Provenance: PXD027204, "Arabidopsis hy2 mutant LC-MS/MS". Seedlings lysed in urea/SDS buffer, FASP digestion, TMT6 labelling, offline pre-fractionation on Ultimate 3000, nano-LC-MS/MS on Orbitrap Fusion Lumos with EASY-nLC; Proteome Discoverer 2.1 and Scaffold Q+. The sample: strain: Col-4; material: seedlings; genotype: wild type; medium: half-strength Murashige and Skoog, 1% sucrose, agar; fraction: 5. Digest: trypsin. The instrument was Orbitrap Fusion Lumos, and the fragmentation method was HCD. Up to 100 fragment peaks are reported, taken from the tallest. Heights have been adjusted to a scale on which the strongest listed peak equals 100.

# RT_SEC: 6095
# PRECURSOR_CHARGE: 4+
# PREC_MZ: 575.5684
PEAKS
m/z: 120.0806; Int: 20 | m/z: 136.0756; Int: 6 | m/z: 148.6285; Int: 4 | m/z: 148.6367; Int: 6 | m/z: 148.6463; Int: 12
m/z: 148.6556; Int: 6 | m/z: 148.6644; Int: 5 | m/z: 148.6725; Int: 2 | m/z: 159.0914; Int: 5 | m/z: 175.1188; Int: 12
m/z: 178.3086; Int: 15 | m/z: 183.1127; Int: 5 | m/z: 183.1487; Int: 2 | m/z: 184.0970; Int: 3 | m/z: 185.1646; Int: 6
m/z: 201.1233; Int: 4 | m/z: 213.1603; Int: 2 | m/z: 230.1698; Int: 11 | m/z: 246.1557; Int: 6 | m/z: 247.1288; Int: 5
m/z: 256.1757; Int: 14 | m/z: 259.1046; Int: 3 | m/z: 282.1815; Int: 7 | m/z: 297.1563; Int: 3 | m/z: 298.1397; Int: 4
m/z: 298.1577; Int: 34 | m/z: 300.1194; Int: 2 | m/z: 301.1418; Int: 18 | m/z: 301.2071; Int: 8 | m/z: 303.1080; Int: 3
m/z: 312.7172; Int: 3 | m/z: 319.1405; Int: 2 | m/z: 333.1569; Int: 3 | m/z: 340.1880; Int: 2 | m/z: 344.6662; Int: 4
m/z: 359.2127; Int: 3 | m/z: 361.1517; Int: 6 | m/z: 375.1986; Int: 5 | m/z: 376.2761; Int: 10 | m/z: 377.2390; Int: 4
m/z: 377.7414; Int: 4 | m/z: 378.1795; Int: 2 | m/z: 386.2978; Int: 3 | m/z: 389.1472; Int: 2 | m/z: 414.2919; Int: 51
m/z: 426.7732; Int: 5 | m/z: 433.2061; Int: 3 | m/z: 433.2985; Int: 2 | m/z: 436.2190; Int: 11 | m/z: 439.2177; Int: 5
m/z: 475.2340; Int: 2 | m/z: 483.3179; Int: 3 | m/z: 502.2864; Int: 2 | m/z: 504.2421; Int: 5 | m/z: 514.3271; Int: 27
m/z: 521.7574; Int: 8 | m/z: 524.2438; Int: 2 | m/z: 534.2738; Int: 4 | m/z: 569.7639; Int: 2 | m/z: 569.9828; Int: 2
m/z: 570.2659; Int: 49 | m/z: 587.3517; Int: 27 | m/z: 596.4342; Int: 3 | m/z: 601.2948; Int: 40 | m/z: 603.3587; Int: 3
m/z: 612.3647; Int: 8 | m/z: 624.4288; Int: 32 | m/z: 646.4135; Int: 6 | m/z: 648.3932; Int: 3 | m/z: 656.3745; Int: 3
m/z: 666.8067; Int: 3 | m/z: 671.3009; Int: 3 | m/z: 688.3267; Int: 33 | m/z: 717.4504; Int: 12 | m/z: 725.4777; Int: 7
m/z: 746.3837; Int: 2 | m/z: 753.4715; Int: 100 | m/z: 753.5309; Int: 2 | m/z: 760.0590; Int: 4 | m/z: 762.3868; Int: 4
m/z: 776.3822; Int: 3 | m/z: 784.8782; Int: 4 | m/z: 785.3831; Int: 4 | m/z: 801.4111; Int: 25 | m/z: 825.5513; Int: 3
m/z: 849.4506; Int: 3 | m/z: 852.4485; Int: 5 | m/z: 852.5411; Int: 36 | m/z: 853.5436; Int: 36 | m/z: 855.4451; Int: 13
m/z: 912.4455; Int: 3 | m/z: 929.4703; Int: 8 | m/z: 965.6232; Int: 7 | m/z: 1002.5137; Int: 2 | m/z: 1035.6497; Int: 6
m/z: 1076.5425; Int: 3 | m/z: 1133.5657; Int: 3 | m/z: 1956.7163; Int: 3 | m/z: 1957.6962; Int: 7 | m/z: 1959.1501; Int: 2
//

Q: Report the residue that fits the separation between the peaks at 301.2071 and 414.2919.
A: The separation is 113.0848, consistent with leucine or isoleucine (L/I) at residue mass 113.0841.

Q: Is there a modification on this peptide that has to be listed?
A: Yes, it bears a TMT 6/10/11-plex tag on the N-terminus.

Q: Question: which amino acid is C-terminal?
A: R = arginine.

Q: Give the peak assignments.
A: 120.0806 (imm. F), 175.1188 (y1), 183.1127 (IS-H2O internal), 185.1646 (VI-CO internal), 201.1233 (IS internal), 213.1603 (VI internal), 230.1698 (cleaved tag), 246.1557 (y2), 259.1046 (SNG internal), 301.2071 (b1), 319.1405 (NGF internal), 333.1569 (GFQ internal), 340.1880 (PLE internal), 344.6662 (y6 2+), 375.1986 (y3), 386.2978 (a2), 414.2919 (b2), 504.2421 (y4), 596.4342 (a4), 601.2948 (y5), 624.4288 (b4), 671.3009 (y6-NH3), 688.3267 (y6), 725.4777 (a5), 753.4715 (b5), 801.4111 (y7), 852.5411 (b6), 853.5436 (b6 iso1), 912.4455 (y8-NH3), 929.4703 (y8), 965.6232 (b7), 1076.5425 (y9), 1133.5657 (y10)

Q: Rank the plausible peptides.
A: (tmt)-ALPLEVISNGFQISPEEAR (almost certain, 99%)

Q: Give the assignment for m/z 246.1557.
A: m/z 246.1557 is due to y2, that is, the last 2 residues (AR), charge 1+.

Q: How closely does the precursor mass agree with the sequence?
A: The m/z calculates to 575.5678, so the error is +1.0 ppm.

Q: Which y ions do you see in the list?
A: y1, y2, y3, y4, y5, y6, y7, y8, y9 and y10.